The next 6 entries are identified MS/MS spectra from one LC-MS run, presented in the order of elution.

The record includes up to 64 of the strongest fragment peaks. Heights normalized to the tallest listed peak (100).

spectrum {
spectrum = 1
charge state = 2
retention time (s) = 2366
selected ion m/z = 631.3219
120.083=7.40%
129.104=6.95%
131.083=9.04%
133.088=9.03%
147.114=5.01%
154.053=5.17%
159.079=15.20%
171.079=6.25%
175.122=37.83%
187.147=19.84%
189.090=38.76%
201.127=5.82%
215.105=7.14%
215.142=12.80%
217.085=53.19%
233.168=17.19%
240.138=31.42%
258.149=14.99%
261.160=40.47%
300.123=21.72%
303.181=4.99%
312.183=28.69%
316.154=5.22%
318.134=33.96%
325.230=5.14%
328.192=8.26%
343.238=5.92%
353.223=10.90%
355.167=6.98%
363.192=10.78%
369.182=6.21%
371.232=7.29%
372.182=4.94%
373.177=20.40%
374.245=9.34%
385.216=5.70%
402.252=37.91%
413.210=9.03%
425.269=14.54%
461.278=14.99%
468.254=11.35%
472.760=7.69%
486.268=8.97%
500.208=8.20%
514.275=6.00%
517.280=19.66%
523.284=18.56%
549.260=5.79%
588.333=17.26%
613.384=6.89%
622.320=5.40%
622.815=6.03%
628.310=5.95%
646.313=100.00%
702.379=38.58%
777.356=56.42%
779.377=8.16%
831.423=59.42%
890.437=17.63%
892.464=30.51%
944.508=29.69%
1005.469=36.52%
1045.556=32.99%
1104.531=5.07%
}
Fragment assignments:
  831.423 y6
  217.085 b2
  189.090 a2
  702.379 y5
  175.122 y1
  318.134 b3
  1045.556 y8
  944.508 y7
  312.183 y2
  300.123 b3-H2O
  523.284 y8++
  588.333 y4
  425.269 y3
  413.210 b4-H2O
  472.760 y7++
  514.275 y8-H2O++
  622.320 precursor-H2O++
Putative peptide: SETLENYIHR
Certainty: 99%

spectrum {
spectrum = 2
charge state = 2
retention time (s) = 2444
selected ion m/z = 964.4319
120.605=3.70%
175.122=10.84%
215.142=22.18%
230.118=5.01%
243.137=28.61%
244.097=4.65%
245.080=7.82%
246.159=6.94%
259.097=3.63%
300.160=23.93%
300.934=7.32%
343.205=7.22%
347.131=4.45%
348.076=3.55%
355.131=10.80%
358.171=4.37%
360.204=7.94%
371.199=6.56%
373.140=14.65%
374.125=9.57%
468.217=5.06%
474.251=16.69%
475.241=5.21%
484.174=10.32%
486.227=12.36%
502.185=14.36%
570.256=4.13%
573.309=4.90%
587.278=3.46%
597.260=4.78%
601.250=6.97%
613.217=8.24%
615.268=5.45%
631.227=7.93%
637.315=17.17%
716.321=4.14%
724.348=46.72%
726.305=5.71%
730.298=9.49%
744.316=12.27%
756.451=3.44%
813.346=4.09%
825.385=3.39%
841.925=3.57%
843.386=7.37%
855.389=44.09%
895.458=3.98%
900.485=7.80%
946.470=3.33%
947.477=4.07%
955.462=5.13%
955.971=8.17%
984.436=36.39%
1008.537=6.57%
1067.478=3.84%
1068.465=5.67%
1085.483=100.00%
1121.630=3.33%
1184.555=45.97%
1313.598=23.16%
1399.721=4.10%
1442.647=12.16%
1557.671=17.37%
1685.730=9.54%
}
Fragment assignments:
  1085.483 y9
  724.348 y6
  1184.555 y10
  855.389 y7
  984.436 y8
  243.137 b2
  300.160 b3
  1313.598 y11
  215.142 a2
  1557.671 y13
  637.315 y5
  474.251 y4
  373.140 internal EGAD
  486.227 b5
  744.316 b7
  1442.647 y12
  175.122 y1
  374.125 internal DEE
  1685.730 y15
  360.204 y3
  245.080 internal DE
  843.386 b8
  343.205 a4
  246.159 y2
  371.199 b4
  726.305 b7-H2O
  1068.465 y9-NH3
  615.268 b6
  468.217 b5-H2O
  597.260 b6-H2O
  244.097 internal GAD
  716.321 a7
  1067.478 y9-H2O
  259.097 internal EE
  587.278 a6
Putative peptide: IEGADEEVTEMSYNNAR
Certainty: 99%
Another precursor seems to contribute: TQQTADYILANHSDVPR, 2+, precursor 964.99. Ions: b2 230.118, y5 573.309, y8 895.458, y9 1008.537, y10 1121.630, y12 1399.721

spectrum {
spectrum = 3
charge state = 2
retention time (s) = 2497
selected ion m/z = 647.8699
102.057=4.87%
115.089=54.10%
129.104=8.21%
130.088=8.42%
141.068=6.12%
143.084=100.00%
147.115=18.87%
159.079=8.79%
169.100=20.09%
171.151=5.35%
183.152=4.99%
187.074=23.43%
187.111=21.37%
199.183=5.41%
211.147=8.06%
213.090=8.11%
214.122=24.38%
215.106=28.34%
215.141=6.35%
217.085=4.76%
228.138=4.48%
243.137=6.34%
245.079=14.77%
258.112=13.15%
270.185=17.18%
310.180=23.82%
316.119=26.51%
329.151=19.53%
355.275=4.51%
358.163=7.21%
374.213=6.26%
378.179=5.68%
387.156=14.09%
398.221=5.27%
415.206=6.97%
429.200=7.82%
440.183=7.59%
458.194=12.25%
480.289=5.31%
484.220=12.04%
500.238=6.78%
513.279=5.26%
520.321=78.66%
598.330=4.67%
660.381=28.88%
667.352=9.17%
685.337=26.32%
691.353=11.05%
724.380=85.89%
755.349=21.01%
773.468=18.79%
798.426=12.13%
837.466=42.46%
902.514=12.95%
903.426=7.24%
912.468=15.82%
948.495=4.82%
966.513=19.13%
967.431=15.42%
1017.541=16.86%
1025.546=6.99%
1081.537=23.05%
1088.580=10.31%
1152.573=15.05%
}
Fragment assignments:
  685.337 y6
  147.115 y1
  270.185 b3
  912.468 y8
  798.426 y7
  130.088 y1-NH3
  129.104 a2
  1025.546 y9
  480.289 b5-NH3
  398.221 y3
  513.279 y9++
  102.057 immonium E
  598.330 y11++
Putative peptide: VGLLNIGTEHNK
Certainty: 90%
Another precursor seems to contribute: AAADELGM[Oxidation]PLYK, 2+, precursor 647.83. Ions: b2 143.084, b3 214.122, y2 310.180, b4 329.151, b5 458.194, y4 520.321, y6 724.380, y7 837.466, y8 966.513, y9 1081.537, y10 1152.573

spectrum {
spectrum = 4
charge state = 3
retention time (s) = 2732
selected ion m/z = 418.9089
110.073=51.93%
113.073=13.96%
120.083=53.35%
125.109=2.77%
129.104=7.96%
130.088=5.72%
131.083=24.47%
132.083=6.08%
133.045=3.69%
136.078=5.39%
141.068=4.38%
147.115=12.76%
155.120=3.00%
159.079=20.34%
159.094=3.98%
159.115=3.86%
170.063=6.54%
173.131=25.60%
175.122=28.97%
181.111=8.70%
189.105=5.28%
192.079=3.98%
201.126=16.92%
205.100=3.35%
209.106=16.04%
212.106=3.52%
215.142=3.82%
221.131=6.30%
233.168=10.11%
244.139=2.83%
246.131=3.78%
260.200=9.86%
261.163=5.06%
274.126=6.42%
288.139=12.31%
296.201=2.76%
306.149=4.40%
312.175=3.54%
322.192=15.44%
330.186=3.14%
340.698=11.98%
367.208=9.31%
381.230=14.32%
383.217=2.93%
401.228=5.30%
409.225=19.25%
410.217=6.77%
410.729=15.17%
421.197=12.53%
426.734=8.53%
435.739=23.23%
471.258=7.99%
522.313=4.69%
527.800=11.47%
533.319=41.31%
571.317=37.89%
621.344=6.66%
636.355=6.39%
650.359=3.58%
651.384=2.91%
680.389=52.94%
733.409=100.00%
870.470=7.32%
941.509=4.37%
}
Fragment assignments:
  733.409 b7
  120.083 immonium F
  110.073 immonium H
  571.317 y10++
  175.122 y1
  173.131 a2
  435.739 y7++
  409.225 y3
  201.126 b2
  209.106 internal AH
  322.192 y2
  527.800 y9++
  367.208 b7++
  181.111 internal AH-CO
  426.734 y7-H2O++
  471.258 y8++
  870.470 y7
  636.355 y5
  522.313 b5
  941.509 y8
  212.106 internal PN
  296.201 b3-H2O
Putative peptide: LSLAHPNISFR
Certainty: 99%

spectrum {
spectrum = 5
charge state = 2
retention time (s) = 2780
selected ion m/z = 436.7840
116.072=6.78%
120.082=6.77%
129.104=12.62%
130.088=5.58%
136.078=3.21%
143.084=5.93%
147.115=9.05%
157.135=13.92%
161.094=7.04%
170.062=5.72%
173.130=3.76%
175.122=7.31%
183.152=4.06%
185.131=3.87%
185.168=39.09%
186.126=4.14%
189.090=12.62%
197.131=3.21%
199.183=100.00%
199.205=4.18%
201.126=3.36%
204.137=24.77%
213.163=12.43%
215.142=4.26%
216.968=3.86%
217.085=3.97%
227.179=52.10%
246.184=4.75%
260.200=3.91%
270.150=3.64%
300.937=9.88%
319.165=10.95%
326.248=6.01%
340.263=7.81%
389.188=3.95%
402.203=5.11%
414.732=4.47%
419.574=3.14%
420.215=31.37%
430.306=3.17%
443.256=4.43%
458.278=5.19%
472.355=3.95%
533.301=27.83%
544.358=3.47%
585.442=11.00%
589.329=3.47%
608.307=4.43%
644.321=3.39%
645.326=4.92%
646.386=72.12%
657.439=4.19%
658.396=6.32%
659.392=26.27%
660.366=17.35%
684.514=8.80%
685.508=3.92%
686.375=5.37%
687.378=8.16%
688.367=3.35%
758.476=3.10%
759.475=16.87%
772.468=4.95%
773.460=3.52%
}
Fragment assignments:
  199.183 a2
  646.386 y6
  227.179 b2
  420.215 y4
  533.301 y5
  204.137 y2
  759.475 y7
  129.104 y1-H2O
  189.090 internal TD-CO
  319.165 y3
  147.115 y1
  340.263 b3
  130.088 y1-NH3
  402.203 y4-H2O
  443.256 internal LITD
  215.142 internal IT
  186.126 y2-H2O
  217.085 internal TD
  197.131 internal IT-H2O
Putative peptide: LLLITDGK
Certainty: 99%

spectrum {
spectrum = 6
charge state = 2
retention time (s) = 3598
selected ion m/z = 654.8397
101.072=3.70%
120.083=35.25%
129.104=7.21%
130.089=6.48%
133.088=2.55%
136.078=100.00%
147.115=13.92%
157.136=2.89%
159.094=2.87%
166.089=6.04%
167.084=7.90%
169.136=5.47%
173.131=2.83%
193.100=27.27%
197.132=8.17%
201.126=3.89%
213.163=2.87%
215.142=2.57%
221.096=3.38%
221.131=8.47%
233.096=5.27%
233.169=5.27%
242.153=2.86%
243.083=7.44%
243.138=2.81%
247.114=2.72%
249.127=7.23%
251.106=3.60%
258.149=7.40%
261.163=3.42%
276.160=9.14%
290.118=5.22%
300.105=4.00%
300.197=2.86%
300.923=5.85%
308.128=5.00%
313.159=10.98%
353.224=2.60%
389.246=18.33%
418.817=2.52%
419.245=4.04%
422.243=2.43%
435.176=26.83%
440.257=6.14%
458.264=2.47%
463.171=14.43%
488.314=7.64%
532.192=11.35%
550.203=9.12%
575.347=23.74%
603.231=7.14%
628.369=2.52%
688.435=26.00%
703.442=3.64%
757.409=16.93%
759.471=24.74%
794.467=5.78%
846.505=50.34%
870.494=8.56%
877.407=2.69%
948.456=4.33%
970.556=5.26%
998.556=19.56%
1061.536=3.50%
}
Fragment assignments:
  136.078 immonium Y
  846.505 y8
  193.100 internal GY-CO
  435.176 a4
  688.435 y6
  759.471 y7
  575.347 y5
  389.246 y3
  463.171 b4
  147.115 y1
  532.192 b5-H2O
  276.160 y2
  550.203 b5
  488.314 y4
  243.083 b2
  258.149 y2-H2O
  129.104 y1-H2O
  603.231 b6-H2O
  130.089 y1-NH3
  233.096 internal YS-H2O
  290.118 internal GYS-H2O
  308.128 internal GYS
  300.105 b3
  201.126 internal LS
  101.072 immonium Q
  251.106 internal YS
  221.096 internal GY
  213.163 internal VL
  300.197 internal LSV
  173.131 internal LS-CO
  243.138 internal LE
  215.142 internal LE-CO
Putative peptide: [Gln->pyro-Glu]-QMGYSALSVLEK
Certainty: 99%

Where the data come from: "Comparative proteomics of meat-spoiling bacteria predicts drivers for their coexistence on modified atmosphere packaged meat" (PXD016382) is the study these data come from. Sample details: material: bacterial cells; medium: meat simulation medium; time: exponential growth phase. The sample was digested using trypsin. Data were collected with HCD fragmentation on Q Exactive HF-X.